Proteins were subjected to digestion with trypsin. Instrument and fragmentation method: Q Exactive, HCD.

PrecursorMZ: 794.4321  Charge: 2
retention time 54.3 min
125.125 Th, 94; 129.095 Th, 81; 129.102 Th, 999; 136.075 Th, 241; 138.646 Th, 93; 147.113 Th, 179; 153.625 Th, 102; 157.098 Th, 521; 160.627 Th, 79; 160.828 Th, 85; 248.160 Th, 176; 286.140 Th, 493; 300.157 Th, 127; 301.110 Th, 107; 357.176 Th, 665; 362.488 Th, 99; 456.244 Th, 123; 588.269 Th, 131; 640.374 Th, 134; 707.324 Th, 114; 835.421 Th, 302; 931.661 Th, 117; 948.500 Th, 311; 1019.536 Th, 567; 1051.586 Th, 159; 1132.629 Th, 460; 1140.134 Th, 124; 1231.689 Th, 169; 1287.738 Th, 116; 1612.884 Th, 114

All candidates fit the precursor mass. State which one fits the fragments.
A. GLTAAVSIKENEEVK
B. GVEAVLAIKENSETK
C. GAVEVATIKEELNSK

Candidate B.

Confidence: secure, 99%
Fragment ions: a2 = 129.102, b4 = 357.176, y9 = 1019.536, b2 = 157.098, b3 = 286.140, y10 = 1132.629, y8 = 948.500, y7 = 835.421, y1 = 147.113, y2 = 248.160, y11 = 1231.689, b7 = 640.374, internal-VEA = 300.157, b5 = 456.244, y6 = 707.324